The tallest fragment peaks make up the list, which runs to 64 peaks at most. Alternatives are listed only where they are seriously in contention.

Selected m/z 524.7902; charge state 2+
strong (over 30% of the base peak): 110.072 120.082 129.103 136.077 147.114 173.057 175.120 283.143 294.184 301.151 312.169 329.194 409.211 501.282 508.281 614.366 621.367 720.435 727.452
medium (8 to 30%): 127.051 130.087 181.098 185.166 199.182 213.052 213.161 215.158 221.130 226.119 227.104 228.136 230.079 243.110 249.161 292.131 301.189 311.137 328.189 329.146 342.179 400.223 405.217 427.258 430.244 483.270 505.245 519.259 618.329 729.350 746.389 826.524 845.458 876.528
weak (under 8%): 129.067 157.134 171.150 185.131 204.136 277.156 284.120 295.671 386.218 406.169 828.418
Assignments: immonium F 120.082; y2 294.184; y6 720.435; y1-H2O 129.103; a4 301.151; y5 621.367; y1 147.114; y3 409.211; y4 508.281; b2 173.057; b3 230.079; y1-NH3 130.087; b4 329.146; int. IVD 328.189; y8 876.528; int. VIVD 427.258; b4-H2O 311.137; b3-NH3 213.052; y2-NH3 277.156
Call: GN(deam)GVVIVDFK (prob. 98%)
Modified residues: deamidation on N2; Molecular formula: C48H77N11O15; Precursor error: +5.5 ppm; Share of listed intensity explained: 39%; Bonds covered: 8 of 9; Observed mass: 1047.566 Da; Residues whose order the peaks leave open: G1-N2

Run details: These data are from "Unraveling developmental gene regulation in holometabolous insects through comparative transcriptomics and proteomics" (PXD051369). This sample is of Bombyx mori origin. Recorded for this sample: material: whole animal; time: egg, freshly laid (white); stage: egg. Digestion: trypsin. Acquisition: HCD on Orbitrap Exploris 480.